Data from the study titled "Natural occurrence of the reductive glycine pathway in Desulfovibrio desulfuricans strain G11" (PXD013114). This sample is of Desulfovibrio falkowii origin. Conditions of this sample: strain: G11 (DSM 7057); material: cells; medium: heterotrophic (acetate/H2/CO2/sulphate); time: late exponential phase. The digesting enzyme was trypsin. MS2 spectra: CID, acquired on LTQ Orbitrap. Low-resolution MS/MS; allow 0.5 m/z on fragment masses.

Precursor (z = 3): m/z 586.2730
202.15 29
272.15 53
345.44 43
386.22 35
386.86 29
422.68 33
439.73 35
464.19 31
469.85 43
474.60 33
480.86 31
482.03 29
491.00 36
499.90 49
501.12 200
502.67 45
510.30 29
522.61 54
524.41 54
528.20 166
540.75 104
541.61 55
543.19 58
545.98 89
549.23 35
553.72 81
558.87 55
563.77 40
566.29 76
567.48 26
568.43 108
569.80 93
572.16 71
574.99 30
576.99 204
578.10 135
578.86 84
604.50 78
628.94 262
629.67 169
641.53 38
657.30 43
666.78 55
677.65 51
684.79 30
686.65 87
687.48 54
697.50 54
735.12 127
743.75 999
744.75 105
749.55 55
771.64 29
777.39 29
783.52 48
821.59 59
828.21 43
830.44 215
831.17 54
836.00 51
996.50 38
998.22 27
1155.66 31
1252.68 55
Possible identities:
  PC[Propionamide]NDTTGPEGAGPRTGR (prob. 0.90)
PTMs: propionamide on C2
Molecular formula: C69H113N25O27S
Mass error: +0.8 ppm
Order not shown by the fragments: G7-R17
Interpreted peaks: {"y11^2": 528.20, "y12": 1155.66, "y13^2": 628.94, "y14^2": 686.65, "y15^2": 743.75, "y16^2": 830.44, "b2": 272.15, "b4": 501.12, "y5-H2O": 568.43}